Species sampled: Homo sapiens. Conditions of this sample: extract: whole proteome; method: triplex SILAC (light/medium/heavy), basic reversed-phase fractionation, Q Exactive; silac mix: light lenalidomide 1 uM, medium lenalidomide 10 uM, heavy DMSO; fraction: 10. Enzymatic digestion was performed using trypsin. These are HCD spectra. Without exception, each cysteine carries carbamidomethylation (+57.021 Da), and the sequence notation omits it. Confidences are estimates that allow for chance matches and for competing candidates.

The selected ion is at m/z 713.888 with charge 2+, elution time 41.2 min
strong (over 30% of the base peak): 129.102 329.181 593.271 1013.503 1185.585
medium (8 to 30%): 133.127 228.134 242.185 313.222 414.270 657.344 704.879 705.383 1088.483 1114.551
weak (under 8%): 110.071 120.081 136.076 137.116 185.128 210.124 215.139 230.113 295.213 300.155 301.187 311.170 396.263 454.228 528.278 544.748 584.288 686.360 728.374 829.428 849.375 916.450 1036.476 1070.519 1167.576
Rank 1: LKATPSTYSGVFR (confidence 0.99)
Modifications: none; Calculated monoisotopic mass: 1425.7616 Da; Bond coverage: 6 of 12; Protein match: Protein PRRC2A (PRRC2A, P48634); Protein's organism: Homo sapiens; Precursor neutral mass: 1425.761 Da; Stretches of unproven order: S6-T7, Y8-R13
Fragment ions: 728.37 y6 | 916.45 y8 | 1013.50 y9 | 1114.55 y10 | 1185.59 y11 | 657.34 y12^2 | 242.19 b2 | 313.22 b3 | 414.27 b4 | 1167.58 y11-H2O | 584.29 y11-H2O^2 | 295.21 b3-H2O | 396.26 b4-H2O | 704.88 prec-H2O^2 | 301.19 int(KAT) | 120.08 Imm-F | 136.08 Imm-Y | 705.38 prec-H2O^2 isotope